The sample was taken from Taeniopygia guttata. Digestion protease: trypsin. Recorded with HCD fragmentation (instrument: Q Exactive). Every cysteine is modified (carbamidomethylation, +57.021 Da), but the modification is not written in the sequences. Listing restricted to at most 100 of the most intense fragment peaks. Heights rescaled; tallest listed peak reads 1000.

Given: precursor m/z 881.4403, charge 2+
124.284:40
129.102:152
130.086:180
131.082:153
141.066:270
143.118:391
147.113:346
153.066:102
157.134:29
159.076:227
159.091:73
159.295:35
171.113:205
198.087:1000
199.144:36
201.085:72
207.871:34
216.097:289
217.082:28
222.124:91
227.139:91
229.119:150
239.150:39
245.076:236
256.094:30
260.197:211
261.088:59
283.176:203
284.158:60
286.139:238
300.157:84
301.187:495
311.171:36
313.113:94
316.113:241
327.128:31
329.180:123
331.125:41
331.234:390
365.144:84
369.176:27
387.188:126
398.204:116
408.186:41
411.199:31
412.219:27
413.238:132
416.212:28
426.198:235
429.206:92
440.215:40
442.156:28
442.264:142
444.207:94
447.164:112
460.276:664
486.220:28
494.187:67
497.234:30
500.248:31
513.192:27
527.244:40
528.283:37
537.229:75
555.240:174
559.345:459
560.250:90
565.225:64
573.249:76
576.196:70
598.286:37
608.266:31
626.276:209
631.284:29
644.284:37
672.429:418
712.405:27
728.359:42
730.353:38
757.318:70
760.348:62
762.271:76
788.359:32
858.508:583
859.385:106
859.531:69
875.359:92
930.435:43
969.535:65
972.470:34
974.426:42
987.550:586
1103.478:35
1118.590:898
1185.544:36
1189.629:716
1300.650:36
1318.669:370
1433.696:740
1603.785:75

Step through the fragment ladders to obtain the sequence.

The precursor sits at m/z 881.4403 with charge 2+, so the neutral mass is 1760.866 Da.

Stepping through the y ions from the C-terminus, beginning from water plus a proton (19.018):
y1 147.113: +128.095 = K
y2 260.197: +113.084 = L/I
y3 331.234: +71.037 = A
y4 460.276: +129.042 = E
y5 559.345: +99.069 = V
y6 672.429: +113.084 = L/I
y7 858.508: +186.079 = W
y8 987.550: +129.042 = E
y9 1118.590: +131.040 = M
y10 1189.629: +71.039 = A
y11 1318.669: +129.040 = E
y12 1433.696: +115.027 = D
Taking the last y ion from MH+ leaves 328.18 = a gap of unknown composition

b ions: N-terminus first, starting mass one proton (1.007):
b2 159.076: +158.069 = tentatively A + S, or G + T, order unknown
b3 216.097: +57.021 = G
b4 329.180: +113.083 = L/I
b5 444.207: +115.027 = D
b6 573.249: +129.042 = E
b7 644.284: +71.035 = A

Together the steps give [gap 158.069]GLDEAMEWLVEALK, with each open stretch written as its mass. Read L as L or I.

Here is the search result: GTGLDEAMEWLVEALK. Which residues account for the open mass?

GT weighs 158.069, for the gap of 158.069.
Calculated mass 1760.865 Da; observed 1760.866 Da.

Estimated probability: 0.99
Assignments:
- 147.113: y1
- 260.197: y2
- 331.234: y3
- 460.276: y4
- 559.345: y5
- 672.429: y6
- 858.508: y7
- 987.550: y8
- 1118.590: y9
- 1189.629: y10
- 1318.669: y11
- 1433.696: y12
- 159.076: b2
- 216.097: b3
- 329.180: b4
- 444.207: b5
- 573.249: b6
- 644.284: b7
- 129.102: y1-H2O
- 130.086: y1-NH3
- 442.264: y4-H2O
- 969.535: y8-H2O
- 1300.650: y11-H2O
- 141.066: b2-H2O
- 198.087: b3-H2O
- 311.171: b4-H2O
- 426.198: b5-H2O
- 555.240: b6-H2O
- 626.276: b7-H2O
- 757.318: b8-H2O
- 131.082: a2
- 301.187: a4
- 416.212: a5
- 143.118: int GL-CO
- 171.113: int GL
- 201.085: int EA
- 217.082: int DE-CO
- 229.119: int LD
- 245.076: int DE
- 261.088: int ME
- 286.139: int GLD
- 300.157: int VEA
- 316.113: int DEA
- 387.188: int TGLD
- 413.238: int LVEA
- 528.283: int EWLV
- 560.250: int MEWL
- 159.091: imm(W)